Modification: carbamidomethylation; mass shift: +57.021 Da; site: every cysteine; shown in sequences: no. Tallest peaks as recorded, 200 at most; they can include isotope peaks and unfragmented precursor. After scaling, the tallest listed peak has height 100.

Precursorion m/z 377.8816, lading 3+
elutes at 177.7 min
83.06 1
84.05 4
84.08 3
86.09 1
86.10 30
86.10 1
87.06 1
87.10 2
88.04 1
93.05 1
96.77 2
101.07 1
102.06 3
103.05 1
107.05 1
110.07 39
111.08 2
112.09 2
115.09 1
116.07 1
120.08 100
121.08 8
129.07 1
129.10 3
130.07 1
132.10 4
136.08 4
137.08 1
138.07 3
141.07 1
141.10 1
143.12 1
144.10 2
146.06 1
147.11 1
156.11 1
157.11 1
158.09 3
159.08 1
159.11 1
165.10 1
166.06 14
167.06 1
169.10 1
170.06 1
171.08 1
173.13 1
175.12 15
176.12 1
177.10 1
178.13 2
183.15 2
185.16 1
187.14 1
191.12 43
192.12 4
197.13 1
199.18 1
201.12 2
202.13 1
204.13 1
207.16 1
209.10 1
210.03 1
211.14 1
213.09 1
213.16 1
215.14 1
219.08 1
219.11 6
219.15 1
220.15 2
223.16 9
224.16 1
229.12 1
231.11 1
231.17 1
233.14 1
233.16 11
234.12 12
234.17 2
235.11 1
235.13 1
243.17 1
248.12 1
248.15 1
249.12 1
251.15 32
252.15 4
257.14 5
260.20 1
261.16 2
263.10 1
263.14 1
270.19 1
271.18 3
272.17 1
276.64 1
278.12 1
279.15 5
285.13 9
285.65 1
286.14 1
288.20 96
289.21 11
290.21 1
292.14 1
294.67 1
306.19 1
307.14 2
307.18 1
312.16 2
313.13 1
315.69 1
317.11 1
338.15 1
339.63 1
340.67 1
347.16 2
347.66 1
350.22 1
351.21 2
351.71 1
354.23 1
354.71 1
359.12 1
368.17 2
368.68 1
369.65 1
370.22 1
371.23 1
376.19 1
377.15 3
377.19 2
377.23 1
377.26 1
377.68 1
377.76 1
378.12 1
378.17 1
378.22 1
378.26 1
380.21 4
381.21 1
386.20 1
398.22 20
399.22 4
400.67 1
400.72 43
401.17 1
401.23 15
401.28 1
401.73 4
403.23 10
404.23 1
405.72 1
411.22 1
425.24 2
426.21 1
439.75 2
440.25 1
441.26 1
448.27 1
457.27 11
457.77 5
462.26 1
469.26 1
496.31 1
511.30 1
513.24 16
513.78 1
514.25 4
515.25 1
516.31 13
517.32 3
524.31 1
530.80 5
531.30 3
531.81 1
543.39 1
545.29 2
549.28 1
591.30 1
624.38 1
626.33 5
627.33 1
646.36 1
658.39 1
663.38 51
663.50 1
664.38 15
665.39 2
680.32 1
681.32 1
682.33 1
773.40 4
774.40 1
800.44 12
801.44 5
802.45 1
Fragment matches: 175.12 (y1 +R), 288.20 (y2 +L), 403.23 (y3 +D), 516.31 (y4 +L), 663.38 (y5 +F), 800.44 (y6 +H), 400.72 (y6++), 457.27 (y7++ +L), 530.80 (y8++ +F), 219.11 (b2 +AF), 469.26 (b4 +LH), 157.11 (y1-H2O), 158.09 (y1-NH3), 270.19 (y2-H2O), 271.18 (y2-NH3), 386.20 (y3-NH3), 646.36 (y5-NH3), 448.27 (y7-H2O++), 191.12 (a2), 441.26 (a4), 201.12 (int(LD-CO)), 223.16 (int(LH-CO)), 229.12 (int(LD)), 233.16 (int(FL-CO)), 251.15 (int(LH)), 257.14 (int(HF-CO)), 261.16 (int(FL)), 285.13 (int(HF)), 376.19 (int(FLD)), 398.22 (int(FLH)), 511.30 (int(LHFL)), 513.24 (int(HFLD)), 545.29 (int(FLHF)), 86.10 (imm. L/I), 88.04 (imm. D), 110.07 (imm. H), 112.09 (imm. R-NH3), 120.08 (imm. F), 87.10 (imm. L/I M+1), 111.08 (imm. H M+1), 121.08 (imm. F M+1), 176.12 (y1 M+1), 192.12 (a2 M+1), 202.13 (int(LD-CO) M+1), 224.16 (int(LH-CO) M+1), 234.17 (int(FL-CO) M+1), 252.15 (int(LH) M+1), 286.14 (int(HF) M+1), 289.21 (y2 M+1), 290.21 (y2 M+2), 399.22 (int(FLH) M+1), 401.23 (y6++ M+1), 401.73 (y6++ M+2), 404.23 (y3 M+1), 457.77 (y7++ M+1), 514.25 (int(HFLD) M+1), 515.25 (int(HFLD) M+2), 517.32 (y4 M+1), 531.30 (y8++ M+1), 664.38 (y5 M+1), 665.39 (y5 M+2), 801.44 (y6 M+1), 802.45 (y6 M+2)
Best match: AFLHFLDLR, probability 99%
Modifications: none | Precursor error: -0.6 ppm | Matched intensity: 80% | Cleavages seen: 8 of 8 | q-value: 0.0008 | Observed mass: 1130.623 Da

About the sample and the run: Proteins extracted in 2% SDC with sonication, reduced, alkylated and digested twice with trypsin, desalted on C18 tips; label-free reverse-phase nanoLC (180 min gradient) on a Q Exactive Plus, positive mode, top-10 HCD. Conditions of this sample: organism: Synechococcus; treatment: cyanophage infection. The proteins had been digested by trypsin. Fragmentation mode: HCD.